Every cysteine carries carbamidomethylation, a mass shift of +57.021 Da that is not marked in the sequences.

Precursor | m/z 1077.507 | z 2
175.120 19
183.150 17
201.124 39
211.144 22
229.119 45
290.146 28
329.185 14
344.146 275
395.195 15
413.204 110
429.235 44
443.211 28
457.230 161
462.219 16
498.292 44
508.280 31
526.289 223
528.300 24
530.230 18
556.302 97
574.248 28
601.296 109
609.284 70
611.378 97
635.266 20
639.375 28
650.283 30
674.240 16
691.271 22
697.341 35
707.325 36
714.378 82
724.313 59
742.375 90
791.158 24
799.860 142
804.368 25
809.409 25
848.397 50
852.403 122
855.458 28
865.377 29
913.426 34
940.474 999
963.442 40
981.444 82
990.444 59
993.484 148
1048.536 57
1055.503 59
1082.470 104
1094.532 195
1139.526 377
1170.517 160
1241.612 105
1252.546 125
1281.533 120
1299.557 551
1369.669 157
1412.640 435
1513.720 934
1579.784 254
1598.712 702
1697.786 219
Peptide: DLDLVWLCGTEKDFDEAK
Match confidence: 99%
Molecular formula: C95H144N22O33S
Calculated monoisotopic mass: 2152.9987 Da
Share of listed intensity explained: 45%
Backbone bonds with an ion: 12 of 17
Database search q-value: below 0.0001
Order not fixed by the main ion series: D1-L2, G9-T10, D15-K18
Peak identities:
201.124	a2+
229.119	b2+
329.185	y3-H2O+
344.146	b3+
429.235	a4+
457.230	b4+
462.219	y4+
528.300	a5+
556.302	b5+
609.284	y5+
650.283	y11++
724.313	y6+
742.375	b6+
799.860	y13++
852.403	y7+
855.458	b7+
963.442	y16++
981.444	y8+
1139.526	y10+
1281.533	y11-H2O+
1299.557	y11+
1412.640	y12+
1598.712	y13+
1697.786	y14+
Further peaks fit a co-eluting peptide: IPLSDIPFVDDPEIPVDDR [z=2] - y1+ 175.120, b2+ 211.144, y2+ 290.146, b5+ 526.289, y5+ 601.296, y6+ 714.378, y8+ 940.474, y9+ 1055.503, y13+ 1513.720

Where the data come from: The study's record names Homo sapiens and Toxoplasma gondii RH. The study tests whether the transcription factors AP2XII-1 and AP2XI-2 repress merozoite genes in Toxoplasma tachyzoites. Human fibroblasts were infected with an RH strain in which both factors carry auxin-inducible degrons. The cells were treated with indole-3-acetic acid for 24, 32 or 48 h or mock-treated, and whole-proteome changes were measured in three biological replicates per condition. Conditions of this sample: strain: RH AP2XII-1 mAID / AP2XI-2 mAID; material: infected human foreskin fibroblast cells; genotype: AP2XII-1 and AP2XI-2 conditional double knockdown (auxin-inducible degron); treatment: indole-3-acetic acid (AP2 depletion); time: 48 h; medium: DMEM with 10% fetal bovine serum. Proteolysis was carried out with trypsin. Tandem mass spectra were obtained on Q Exactive HF.